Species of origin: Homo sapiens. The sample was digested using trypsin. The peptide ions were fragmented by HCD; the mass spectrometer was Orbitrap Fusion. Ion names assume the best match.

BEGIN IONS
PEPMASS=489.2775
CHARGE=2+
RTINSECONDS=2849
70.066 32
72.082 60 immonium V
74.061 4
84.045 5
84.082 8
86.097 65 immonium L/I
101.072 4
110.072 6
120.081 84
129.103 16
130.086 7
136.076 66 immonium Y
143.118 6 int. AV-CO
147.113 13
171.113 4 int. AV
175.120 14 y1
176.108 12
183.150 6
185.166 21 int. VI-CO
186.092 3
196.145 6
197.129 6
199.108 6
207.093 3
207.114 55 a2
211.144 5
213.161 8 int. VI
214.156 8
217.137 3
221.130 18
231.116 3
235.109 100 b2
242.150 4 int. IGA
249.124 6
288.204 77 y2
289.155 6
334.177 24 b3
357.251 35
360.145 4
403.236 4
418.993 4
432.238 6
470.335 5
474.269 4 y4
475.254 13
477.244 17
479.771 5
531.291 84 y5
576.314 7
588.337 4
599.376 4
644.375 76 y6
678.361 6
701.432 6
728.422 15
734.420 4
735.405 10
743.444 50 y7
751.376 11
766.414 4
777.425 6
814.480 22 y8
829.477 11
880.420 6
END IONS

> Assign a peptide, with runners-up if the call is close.
YAVIGADLR
Conf.: 99%